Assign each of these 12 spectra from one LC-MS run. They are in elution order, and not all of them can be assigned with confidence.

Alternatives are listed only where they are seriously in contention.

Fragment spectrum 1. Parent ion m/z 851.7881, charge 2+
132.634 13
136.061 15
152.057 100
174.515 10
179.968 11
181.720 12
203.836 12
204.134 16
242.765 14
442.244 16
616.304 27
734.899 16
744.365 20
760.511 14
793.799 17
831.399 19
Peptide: DDDS(+79.97)DDESQSSHTGK - 0.85; alternatively something unlisted - 0.15
Modifications: phosphorylation on S4
Backbone bonds with an ion: 5 of 14
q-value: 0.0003
Order taken from the database: D1-E7, H12-T13, G14-K15
Peak assignments:
204.134	y2
442.244	y4
616.304	y6
744.365	y7
831.399	y8

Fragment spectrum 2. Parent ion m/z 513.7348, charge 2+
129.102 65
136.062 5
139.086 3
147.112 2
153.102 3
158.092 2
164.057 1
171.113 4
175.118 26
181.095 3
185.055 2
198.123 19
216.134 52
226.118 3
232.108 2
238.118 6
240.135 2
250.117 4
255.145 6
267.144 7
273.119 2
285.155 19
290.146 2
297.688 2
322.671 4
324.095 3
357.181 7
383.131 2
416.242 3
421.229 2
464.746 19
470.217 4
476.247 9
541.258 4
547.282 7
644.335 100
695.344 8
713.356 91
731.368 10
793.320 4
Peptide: SKS(+79.97)PASVDR - 0.99
Modifications: phosphorylation on S3
Backbone bonds with an ion: 7 of 8
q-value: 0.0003
Order taken from the database: S6-V7
Peak assignments:
175.118	y1
290.146	y2
476.247	y4
547.282	y5
644.335	y6
322.671	y6^2+
470.217	y8^2+
216.134	b2
383.131	b3
158.092	y1-NH3
273.119	y2-NH3
713.356	y7-H3PO4
793.320	y7-H2O
357.181	y7-H3PO4^2+
421.229	y8-H3PO4^2+
198.123	b2-H2O
285.155	b3-H3PO4
464.746	parent-H3PO4^2+

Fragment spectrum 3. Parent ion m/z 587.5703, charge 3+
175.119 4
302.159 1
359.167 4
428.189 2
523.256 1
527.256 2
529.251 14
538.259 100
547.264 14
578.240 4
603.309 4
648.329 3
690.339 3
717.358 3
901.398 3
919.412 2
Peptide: SQSSDTEQQS(+79.97)PTSGGGK - 0.25; alternatively S(+79.97)QSSDTEQQSPTSGGGK - 0.15; alternatively SQSS(+79.97)DTEQQSPTSGGGK - 0.10; alternatively SQS(+79.97)SDTEQQSPTSGGGK - 0.05; alternatively something unlisted - 0.45
The fragments leave the site open.
Peak assignments, assuming the first:
603.309	y7
302.159	y7^2+
578.240	y11^2+
529.251	y11-H3PO4^2+

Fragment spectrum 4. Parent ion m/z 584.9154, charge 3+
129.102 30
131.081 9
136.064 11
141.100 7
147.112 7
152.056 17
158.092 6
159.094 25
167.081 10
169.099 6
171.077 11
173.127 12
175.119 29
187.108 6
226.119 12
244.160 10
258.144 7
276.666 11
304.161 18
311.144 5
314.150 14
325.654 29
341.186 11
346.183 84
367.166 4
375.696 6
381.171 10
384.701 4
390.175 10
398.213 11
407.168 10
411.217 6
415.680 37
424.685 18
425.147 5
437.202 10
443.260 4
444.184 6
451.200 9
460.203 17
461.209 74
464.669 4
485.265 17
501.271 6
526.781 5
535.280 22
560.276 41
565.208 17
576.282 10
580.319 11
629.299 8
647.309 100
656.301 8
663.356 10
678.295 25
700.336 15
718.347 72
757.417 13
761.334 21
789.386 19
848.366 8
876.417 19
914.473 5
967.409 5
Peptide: S(+79.97)RTAS(+79.97)LTSAASVDGNR - 0.75; alternatively SRT(+79.97)AS(+79.97)LTSAASVDGNR - 0.20
The fragments leave the site open.
Peak assignments, assuming the first:
175.119	y1
346.183	y3
461.209	y4
560.276	y5
647.309	y6
718.347	y7
789.386	y8
876.417	y9
158.092	y1-NH3
444.184	y4-NH3
629.299	y6-H2O
700.336	y7-H2O
398.213	b4-H3PO4
565.208	b5-H3PO4
678.295	b6-H3PO4
390.175	b7-H3PO4^2+
169.099	int(SV-H2O)
187.108	int(SV)
258.144	int(ASV)

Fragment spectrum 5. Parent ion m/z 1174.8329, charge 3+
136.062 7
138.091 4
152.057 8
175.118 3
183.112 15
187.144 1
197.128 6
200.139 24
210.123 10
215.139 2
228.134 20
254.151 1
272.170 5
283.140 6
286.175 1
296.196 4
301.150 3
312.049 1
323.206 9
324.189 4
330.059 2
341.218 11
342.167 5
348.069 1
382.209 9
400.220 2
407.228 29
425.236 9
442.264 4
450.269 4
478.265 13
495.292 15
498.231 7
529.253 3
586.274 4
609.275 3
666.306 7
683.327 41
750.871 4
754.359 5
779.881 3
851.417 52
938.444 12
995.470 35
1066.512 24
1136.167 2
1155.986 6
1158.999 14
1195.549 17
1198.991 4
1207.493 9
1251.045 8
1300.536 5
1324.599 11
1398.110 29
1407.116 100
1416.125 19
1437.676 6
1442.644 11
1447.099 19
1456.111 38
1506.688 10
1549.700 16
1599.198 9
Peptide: QVLTAPGSAGQPRS(+79.97)EDEDS(+79.97)LEEAGSPAPGPC(+57.02)PR - 0.80; alternatively QVLTAPGS(+79.97)AGQPRSEDEDS(+79.97)LEEAGSPAPGPC(+57.02)PR - 0.15
The fragments leave the site open.
Peak assignments, assuming the first:
175.118	y1
272.170	y2
529.253	y4
586.274	y5
683.327	y6
342.167	y6^2+
754.359	y7
851.417	y8
938.444	y9
995.470	y10
1066.512	y11
1195.549	y12
1324.599	y13
1437.676	y14
228.134	b2
341.218	b3
442.264	b4
666.306	y6-NH3
1506.688	y15-H3PO4
1300.536	y24-H3PO4^2+
1599.198	y31-H3PO4^2+
210.123	b2-H2O
323.206	b3-H2O
324.189	b3-NH3
425.236	b4-NH3
495.292	b5-H2O
200.139	a2
187.144	int(LT-CO)
197.128	int(LT-H2O)
215.139	int(LT)
283.140	int(GQP)
286.175	int(LTA)
498.231	int(PGSAGQ)

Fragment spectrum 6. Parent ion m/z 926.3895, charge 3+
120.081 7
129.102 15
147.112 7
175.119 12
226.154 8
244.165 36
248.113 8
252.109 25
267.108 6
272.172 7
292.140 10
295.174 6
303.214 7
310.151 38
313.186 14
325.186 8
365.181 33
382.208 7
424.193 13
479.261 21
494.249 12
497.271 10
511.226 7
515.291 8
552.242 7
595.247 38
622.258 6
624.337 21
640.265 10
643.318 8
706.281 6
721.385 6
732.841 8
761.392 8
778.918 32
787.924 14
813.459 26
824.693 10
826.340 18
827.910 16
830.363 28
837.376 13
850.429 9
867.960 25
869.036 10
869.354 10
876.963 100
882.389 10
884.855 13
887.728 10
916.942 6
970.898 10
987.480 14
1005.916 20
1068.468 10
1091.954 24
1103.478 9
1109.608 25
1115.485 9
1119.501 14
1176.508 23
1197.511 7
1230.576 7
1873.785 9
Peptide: TAHNSEADLEESFNEHELEPSS(+79.97)PK - 0.98
Modifications: phosphorylation on S22
Backbone bonds with an ion: 12 of 23
Order taken from the database: T1-H3, A7-D8, L9-E10, S12-E15, H16-E17, L18-E19, P20-S22
Peak assignments:
147.112	y1
244.165	y2
595.247	y5
837.376	y7
1103.478	y9
552.242	y9^2+
310.151	b3
424.193	b4
511.226	b5
640.265	b6
826.340	b8
1068.468	b10
1197.511	b11
970.898	b17^2+
1091.954	b19^2+
129.102	y1-H2O
226.154	y2-H2O
313.186	y3-H3PO4
497.271	y5-H3PO4
706.281	y6-H2O
292.140	b3-H2O
622.258	b6-H2O
120.081	Imm-F

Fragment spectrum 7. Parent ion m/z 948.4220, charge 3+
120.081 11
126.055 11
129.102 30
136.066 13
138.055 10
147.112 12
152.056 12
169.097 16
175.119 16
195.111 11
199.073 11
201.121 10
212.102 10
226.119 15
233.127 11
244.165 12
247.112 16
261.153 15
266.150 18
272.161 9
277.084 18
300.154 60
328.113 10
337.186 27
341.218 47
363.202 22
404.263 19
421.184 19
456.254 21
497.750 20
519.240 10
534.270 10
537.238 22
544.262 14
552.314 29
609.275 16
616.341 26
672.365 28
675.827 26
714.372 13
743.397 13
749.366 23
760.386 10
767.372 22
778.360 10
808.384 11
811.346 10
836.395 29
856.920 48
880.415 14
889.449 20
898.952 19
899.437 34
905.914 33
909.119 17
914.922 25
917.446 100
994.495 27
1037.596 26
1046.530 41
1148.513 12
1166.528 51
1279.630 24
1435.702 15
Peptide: GGPTSHPSPVPPPASS(+79.97)PS(+79.97)PLSGSALC(+57.02)GGK - 0.65; alternatively GGPTSHPSPVPPPAS(+79.97)SPS(+79.97)PLSGSALC(+57.02)GGK - 0.20; alternatively GGPTSHPSPVPPPAS(+79.97)S(+79.97)PSPLSGSALC(+57.02)GGK - 0.05
The fragments leave the site open.
Peak assignments, assuming the first:
147.112	y1
261.153	y3
421.184	y4
534.270	y5
749.366	y8
836.395	y9
1046.530	y11
212.102	b3
537.238	b6
917.446	b10
1279.630	b14
129.102	y1-H2O
914.922	y19-H3PO4^2+
519.240	b6-H2O
899.437	b10-H2O
1435.702	b16-H3PO4
889.449	a10
266.150	int(PPA)
272.161	int(SAL)
363.202	int(PPPA)

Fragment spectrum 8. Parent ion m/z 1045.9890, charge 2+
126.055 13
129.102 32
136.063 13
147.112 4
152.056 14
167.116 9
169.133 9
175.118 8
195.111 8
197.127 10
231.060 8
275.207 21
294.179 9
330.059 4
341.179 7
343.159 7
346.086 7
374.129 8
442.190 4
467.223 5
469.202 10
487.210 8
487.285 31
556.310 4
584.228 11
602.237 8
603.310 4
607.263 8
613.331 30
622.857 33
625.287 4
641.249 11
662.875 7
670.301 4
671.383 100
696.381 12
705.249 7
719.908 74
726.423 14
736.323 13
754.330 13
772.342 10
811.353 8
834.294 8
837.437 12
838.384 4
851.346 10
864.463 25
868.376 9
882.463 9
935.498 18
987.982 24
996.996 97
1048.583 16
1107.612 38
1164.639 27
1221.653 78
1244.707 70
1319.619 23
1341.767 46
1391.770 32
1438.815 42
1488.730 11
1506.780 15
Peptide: GGDSGLDGLGGPGVQLGS(+79.97)PDKK - 0.99
Modifications: phosphorylation on S18
Backbone bonds with an ion: 7 of 21
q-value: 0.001
Order taken from the database: G1-G5, G8-L9, G10-S18, P19-D20
Peak assignments:
147.112	y1
275.207	y2
487.285	y4
1319.619	y13
374.129	b5
487.210	b6
602.237	b7
772.342	b9
129.102	y1-H2O
556.310	y5-H3PO4
613.331	y6-H3PO4
726.423	y7-H3PO4
1107.612	y11-H3PO4
1164.639	y12-H3PO4
1221.653	y13-H3PO4
1391.770	y15-H3PO4
696.381	y15-H3PO4^2+
1506.780	y16-H3PO4
882.463	y19-H3PO4^2+
469.202	b6-H2O
584.228	b7-H2O
641.249	b8-H2O
754.330	b9-H2O
811.353	b10-H2O
868.376	b11-H2O
996.996	parent-H3PO4^2+
341.179	int(PDK)
343.159	int(GLDG)

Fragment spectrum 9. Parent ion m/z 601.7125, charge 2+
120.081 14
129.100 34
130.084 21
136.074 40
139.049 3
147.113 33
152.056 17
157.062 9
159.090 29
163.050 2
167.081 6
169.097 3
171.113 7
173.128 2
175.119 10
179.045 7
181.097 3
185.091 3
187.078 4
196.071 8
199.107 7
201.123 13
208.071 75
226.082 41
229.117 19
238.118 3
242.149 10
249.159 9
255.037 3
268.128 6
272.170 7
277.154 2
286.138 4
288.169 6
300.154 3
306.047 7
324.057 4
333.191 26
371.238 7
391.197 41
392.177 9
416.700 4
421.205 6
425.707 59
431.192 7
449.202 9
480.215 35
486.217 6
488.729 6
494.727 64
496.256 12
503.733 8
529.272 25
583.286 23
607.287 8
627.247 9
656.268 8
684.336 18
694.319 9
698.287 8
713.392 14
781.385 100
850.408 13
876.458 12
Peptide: S(+79.97)SS(+79.97)PTSYWK - 0.80; alternatively SS(+79.97)S(+79.97)PTSYWK - 0.15
The fragments leave the site open.
Peak assignments, assuming the first:
147.113	y1
333.191	y2
496.256	y3
583.286	y4
684.336	y5
781.385	y6
391.197	y6^2+
255.037	b2
130.084	y1-NH3
850.408	y7-H3PO4
425.707	y7-H3PO4^2+
157.062	b2-H3PO4
324.057	b3-H3PO4
171.113	int(PT-CO)
181.097	int(PT-H2O)
199.107	int(PT)
268.128	int(PTS-H2O)
286.138	int(PTS)
449.202	int(PTSY)
136.074	Imm-Y
159.090	Imm-W

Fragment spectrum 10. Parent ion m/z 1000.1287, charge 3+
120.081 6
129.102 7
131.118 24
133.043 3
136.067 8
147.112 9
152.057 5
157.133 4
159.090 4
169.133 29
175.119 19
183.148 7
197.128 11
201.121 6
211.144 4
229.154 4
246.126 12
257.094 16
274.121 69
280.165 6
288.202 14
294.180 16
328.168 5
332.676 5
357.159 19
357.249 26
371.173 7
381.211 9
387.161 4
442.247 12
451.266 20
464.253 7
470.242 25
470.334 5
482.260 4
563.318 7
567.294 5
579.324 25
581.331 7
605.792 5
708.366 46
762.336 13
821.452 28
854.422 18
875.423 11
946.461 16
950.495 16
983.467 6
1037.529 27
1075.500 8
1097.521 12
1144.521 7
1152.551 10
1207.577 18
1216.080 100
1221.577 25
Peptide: IC(+57.02)PVPPVSTVTGDENIS(+79.97)DSEIEQYLR - 0.90
Modifications: carbamidomethylation on C2 and phosphorylation on S17
Backbone bonds with an ion: 13 of 25
Order taken from the database: I1-C2, P6-S17
Peak assignments:
175.119	y1
288.202	y2
451.266	y3
579.324	y4
708.366	y5
821.452	y6
950.495	y7
1037.529	y8
1152.551	y9
274.121	b2
371.173	b3
470.242	b4
567.294	b5
1221.577	y10-H3PO4
1216.080	y22-H3PO4^2+
246.126	a2
442.247	a4
169.133	int(PV-CO)
197.128	int(PV)
201.121	int(TV)
294.180	int(PVP)
357.159	int(C(+57.02)PV)
381.211	int(PPVS)
482.260	int(PPVST)
581.331	int(PPVSTV)
133.043	Imm-C(cam)

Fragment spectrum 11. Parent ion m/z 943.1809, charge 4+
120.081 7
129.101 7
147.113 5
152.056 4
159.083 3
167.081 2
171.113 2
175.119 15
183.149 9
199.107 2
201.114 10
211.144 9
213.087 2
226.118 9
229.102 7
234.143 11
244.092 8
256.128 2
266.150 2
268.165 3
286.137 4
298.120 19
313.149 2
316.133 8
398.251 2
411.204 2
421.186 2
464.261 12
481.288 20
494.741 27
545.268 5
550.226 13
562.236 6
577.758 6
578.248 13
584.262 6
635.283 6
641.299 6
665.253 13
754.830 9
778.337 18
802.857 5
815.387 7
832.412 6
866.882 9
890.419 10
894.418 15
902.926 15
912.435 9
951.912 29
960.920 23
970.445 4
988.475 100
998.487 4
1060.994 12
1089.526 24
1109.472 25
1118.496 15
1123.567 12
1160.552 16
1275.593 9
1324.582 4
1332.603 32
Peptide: QRLT(+79.97)PRPS(+79.97)PSPMIESTPMSIAGDATPLLDEMDR - 0.55; alternatively QRLT(+79.97)PRPSPS(+79.97)PMIESTPMSIAGDATPLLDEMDR - 0.30
The fragments leave the site open.
Peak assignments, assuming the first:
175.119	y1
421.186	y3
550.226	y4
665.253	y5
778.337	y6
988.475	y8
494.741	y8^2+
1089.526	y9
545.268	y9^2+
1160.552	y10
1275.593	y11
1332.603	y12
398.251	b3
832.412	b6
754.830	b12^2+
584.262	b14^3+
481.288	b4-H3PO4
562.236	b4-NH3
815.387	b6-NH3
912.435	b7-NH3
998.487	b8-H3PO4
802.857	b13-NH3^2+
866.882	b14-H2O^2+
960.920	b16-H2O^2+
1118.496	b19-H2O^2+
171.113	int(TP-CO)
183.149	int(PL-CO)
199.107	int(TP)
211.144	int(PL)
229.102	int(PM)
244.092	int(AGD)
286.137	int(STP)
298.120	int(SPM-H2O)
316.133	int(SPM)

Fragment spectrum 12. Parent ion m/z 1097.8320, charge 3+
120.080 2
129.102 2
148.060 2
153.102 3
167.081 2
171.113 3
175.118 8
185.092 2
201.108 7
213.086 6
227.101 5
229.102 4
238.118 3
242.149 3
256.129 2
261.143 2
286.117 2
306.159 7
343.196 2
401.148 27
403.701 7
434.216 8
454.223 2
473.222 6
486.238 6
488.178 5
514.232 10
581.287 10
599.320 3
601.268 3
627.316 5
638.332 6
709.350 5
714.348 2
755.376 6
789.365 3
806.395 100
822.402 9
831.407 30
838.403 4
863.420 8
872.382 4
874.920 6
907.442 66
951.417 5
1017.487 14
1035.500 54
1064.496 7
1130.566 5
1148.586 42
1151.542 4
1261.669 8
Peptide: VASSSSGNNFLSGS(+79.97)PASPMGDILQTPQFQMR - 0.75; alternatively VASSSSGNNFLSGSPAS(+79.97)PMGDILQTPQFQMR - 0.20
The fragments leave the site open.
Peak assignments, assuming the first:
175.118	y1
306.159	y2
434.216	y3
581.287	y4
709.350	y5
806.395	y6
403.701	y6^2+
907.442	y7
454.223	y7^2+
1035.500	y8
1148.586	y9
1261.669	y10
831.407	y14^2+
874.920	y15^2+
171.113	b2
951.417	b10
1064.496	b11
1151.542	b12
789.365	y6-NH3
1017.487	y8-H2O
1130.566	y9-H2O
822.402	y14-H2O^2+
153.102	b2-H2O
167.081	int(SP-H2O)
185.092	int(SP)
229.102	int(PM)
238.118	int(PAS-H2O)
242.149	int(LQ)
256.129	int(PAS)
343.196	int(LQT)
401.148	int(PMGD)
514.232	int(PMGDI)
627.316	int(PMGDIL)
120.080	Imm-F

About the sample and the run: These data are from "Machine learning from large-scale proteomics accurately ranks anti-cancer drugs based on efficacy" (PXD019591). The specimen is from Homo sapiens. The proteins were cleaved with trypsin. Mass spectrometer used: Q Exactive Plus.